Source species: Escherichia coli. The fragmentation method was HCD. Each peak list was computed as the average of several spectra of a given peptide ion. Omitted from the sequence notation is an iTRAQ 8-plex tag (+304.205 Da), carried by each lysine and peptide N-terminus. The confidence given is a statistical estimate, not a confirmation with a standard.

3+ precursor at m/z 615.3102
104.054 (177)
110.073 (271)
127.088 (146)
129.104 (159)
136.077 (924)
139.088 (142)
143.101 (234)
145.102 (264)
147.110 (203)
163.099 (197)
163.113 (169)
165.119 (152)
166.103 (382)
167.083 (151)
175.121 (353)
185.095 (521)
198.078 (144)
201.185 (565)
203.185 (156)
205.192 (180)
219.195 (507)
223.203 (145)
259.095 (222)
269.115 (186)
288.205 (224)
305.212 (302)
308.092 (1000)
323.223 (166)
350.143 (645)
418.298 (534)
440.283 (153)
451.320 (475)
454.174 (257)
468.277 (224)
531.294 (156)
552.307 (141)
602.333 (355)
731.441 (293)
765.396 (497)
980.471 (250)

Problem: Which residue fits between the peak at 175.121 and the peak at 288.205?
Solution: With a residue mass of 113.084, leucine or isoleucine (L/I) matches the gap of 113.084.

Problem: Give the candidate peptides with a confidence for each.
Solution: IMGDSDGVYANELR (99%)

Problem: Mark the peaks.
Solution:
104.054  imm. M
136.077  imm. Y
175.121  y1
288.205  y2
305.212  whole tag
418.298  b1
531.294  y4
602.333  y5
765.396  y6
980.471  b7

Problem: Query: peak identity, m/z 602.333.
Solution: m/z 602.333 = y5; the last 5 residues (ANELR), charge 1+.

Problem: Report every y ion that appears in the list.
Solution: y1, y2, y4, y5 and y6.

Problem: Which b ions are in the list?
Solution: b1 and b7.